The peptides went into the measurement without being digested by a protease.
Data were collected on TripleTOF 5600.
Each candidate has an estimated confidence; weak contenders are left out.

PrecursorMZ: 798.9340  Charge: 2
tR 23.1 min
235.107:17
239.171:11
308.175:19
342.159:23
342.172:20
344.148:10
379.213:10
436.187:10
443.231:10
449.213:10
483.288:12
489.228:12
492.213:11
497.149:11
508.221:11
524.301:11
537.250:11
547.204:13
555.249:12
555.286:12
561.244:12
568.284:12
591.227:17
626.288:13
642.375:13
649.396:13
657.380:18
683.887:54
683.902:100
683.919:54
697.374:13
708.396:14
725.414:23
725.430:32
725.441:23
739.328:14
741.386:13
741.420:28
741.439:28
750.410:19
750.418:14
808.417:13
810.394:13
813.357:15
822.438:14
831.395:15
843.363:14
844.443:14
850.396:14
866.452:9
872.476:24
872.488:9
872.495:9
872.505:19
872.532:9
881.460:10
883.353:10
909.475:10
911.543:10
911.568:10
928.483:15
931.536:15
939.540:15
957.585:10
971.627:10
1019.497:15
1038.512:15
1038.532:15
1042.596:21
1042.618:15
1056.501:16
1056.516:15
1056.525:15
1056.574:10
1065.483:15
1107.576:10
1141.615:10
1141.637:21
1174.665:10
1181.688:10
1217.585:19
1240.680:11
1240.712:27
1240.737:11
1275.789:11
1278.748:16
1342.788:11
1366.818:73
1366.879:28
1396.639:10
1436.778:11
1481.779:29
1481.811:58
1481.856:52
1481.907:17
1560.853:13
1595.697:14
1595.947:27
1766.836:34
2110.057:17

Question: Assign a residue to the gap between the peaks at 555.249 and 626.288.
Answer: The gap amounts to 71.039; the matching residue is alanine (A) at residue mass 71.037.

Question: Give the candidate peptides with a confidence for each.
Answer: DDAPRAVFPSIVGRP [99%]

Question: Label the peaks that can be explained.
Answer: 537.250: b5-H2O, 555.249: b5, 626.288: b6, 683.902: y13^2+, 708.396: y7-NH3, 725.430: y7, 741.386: b14^2+, 741.420: y14^2+, 872.495: y8, 1038.512: b10-H2O, 1042.596: y10, 1056.516: b10, 1181.688: y11-NH3, 1278.748: y12-NH3, 1366.818: y13, 1481.779: b14, 1481.811: y14

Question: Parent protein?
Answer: Actin, cytoplasmic 2 (ACTG1, P63261), residues 24 to 38; it is shared, with other genes numbering 8.

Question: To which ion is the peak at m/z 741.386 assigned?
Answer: The m/z 741.386 peak is b14^2+, meaning the first 14 residues (DDAPRAVFPSIVGR), charge 2+.